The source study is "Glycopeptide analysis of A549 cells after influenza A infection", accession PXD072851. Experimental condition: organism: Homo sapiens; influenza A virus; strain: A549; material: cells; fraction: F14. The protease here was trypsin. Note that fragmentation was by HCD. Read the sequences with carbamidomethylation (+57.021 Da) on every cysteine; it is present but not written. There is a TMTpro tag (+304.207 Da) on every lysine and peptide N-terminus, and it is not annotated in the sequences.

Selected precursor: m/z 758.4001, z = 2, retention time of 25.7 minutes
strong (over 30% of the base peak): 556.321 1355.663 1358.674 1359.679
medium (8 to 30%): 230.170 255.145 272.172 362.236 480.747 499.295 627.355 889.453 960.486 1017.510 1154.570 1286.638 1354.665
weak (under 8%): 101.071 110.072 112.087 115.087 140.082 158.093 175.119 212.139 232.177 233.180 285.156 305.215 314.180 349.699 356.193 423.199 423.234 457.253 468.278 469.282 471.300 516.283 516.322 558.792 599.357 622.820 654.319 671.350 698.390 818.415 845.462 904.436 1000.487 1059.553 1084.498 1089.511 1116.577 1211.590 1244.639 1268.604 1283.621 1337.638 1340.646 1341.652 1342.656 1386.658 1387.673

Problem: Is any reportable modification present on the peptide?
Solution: Nope.

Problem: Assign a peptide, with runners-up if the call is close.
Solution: GHQAFDVGQPR
Confidence: fairly confident, 90%
Lower-ranked matches: n/a

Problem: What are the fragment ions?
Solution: 101.071 immonium Q; 110.072 immonium H; 112.087 immonium R-NH3; 158.093 y1-NH3; 175.119 y1; 255.145 y2-NH3; 272.172 y2; 285.156 internal-VGQ; 305.215 cleaved tag; 362.236 b1; 423.234 b5(2+); 457.253 y4; 471.300 a2; 480.747 b6(2+); 499.295 b2; 556.321 y5; 558.792 b8(2+); 599.357 a3; 622.820 b9(2+); 627.355 b3; 654.319 y6-NH3; 671.350 y6; 698.390 b4; 818.415 y7; 845.462 b5; 889.453 y8; 960.486 b6; 1000.487 y9-NH3; 1017.510 y9; 1059.553 b7; 1116.577 b8; 1154.570 y10; 1244.639 b9

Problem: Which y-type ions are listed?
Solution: y1, y2, y4, y5, y6, y7, y8, y9 and y10.